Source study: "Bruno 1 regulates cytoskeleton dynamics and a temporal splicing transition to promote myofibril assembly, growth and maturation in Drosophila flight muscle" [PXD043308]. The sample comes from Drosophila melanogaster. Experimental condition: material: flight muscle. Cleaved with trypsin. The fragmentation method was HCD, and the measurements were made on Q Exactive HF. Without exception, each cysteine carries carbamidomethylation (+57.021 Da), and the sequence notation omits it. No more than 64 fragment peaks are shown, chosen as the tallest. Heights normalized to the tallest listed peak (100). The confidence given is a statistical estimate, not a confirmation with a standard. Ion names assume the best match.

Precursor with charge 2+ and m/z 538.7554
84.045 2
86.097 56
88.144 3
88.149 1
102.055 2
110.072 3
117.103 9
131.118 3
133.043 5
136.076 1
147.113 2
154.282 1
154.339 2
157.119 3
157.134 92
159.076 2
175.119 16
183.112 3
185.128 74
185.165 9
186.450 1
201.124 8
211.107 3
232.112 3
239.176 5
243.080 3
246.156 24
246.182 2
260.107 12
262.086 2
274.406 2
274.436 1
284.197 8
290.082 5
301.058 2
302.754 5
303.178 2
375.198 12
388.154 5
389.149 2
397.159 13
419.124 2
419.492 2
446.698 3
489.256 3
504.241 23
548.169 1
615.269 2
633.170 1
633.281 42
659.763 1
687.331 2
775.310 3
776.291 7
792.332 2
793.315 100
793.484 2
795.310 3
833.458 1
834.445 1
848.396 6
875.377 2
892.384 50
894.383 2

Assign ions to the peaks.
175.119 y1; 246.156 y2; 375.198 y3; 504.241 y4; 633.281 y5; 793.315 y6; 397.159 y6++; 892.384 y7; 446.698 y7++; 185.128 b2; 284.197 b3; 615.269 y5-H2O; 775.310 y6-H2O; 776.291 y6-NH3; 388.154 y6-H2O++; 157.134 a2; 232.112 internal VC-CO; 260.107 internal VC; 262.086 internal CE-CO; 290.082 internal CE; 389.149 internal VCE; 419.124 internal CEQ(+0.98); 548.169 internal CEQ(+0.98)E; 84.045 Imm-E-H2O; 86.097 Imm-L/I; 102.055 Imm-E; 133.043 Imm-C(cam)

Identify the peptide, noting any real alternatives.
ALVCEQ(+0.98)EAR
Estimated probability: 0.99

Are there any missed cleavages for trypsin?
Zero.

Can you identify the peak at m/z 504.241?
The ion at m/z 504.241 is y4, corresponding to the last 4 residues (QEAR), charge 1+.

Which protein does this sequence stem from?
Tropomyosin-1, isoforms 33/34 (Tm1, P49455), residues 22 to 30 (shared; other genes: 2).